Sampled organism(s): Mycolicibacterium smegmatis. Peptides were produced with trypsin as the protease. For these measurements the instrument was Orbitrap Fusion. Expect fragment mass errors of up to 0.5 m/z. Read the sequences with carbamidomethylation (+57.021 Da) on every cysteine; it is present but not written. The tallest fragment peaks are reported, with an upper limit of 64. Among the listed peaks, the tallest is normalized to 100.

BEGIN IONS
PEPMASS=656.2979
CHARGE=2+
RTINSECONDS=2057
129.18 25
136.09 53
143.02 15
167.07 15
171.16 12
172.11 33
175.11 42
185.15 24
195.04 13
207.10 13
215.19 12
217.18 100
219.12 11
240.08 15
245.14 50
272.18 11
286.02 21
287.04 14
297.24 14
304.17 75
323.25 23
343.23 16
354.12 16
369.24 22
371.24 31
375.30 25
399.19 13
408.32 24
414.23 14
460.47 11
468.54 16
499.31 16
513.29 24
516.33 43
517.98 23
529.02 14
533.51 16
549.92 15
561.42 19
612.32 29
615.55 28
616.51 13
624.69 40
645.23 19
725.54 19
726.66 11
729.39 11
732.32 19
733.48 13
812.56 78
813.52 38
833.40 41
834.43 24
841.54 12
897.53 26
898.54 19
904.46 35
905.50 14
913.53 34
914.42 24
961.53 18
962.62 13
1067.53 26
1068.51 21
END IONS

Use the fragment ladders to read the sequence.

The neutral mass calculated from the precursor m/z 656.2979 and charge 2+ is 1310.581 Da.

y series, read from the C-terminus, beginning at water plus a proton (19.018):
y1 175.11: +156.09 = R
y2 304.17: +129.06 = E
y4 516.33: +212.16 = a mass that would fit D + P, or L/I + V
y5 645.23: +128.90 = E
y6 732.32: +87.09 = S
y7 833.40: +101.08 = T
y8 904.46: +71.06 = A
y9 1067.53: +163.07 = Y
The last y ion falls 244.06 short of MH+, which corresponds to a mass that would fit D + E, or F + P, or L/I + M, or M(+15.99) + P

In the b series, reading runs from the N-terminus and begins at a proton (1.007):
b2 245.14: +244.13 = a mass that would fit D + E, or F + P, or L/I + M, or M(+15.99) + P
b3 408.32: +163.18 = Y

These singly charged ions give only part of the sequence: <gap 244.13>YATSE<gap 212.16>ER.

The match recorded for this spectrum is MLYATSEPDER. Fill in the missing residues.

- ML: calculated 244.125, observed 244.13
- PD: calculated 212.080, observed 212.16
Peptide mass: 1310.581 Da (calculated).

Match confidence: confident
Peak annotations:
* 136.09 = Y immonium
* 175.11 = y1
* 217.18 = a2
* 245.14 = b2
* 304.17 = y2
* 323.25 = y5²⁺
* 408.32 = b3
* 516.33 = y4
* 645.23 = y5
* 732.32 = y6
* 833.40 = y7
* 834.43 = y7 M+1
* 904.46 = y8
* 905.50 = y8 M+1
* 1067.53 = y9
* 1068.51 = y9 M+1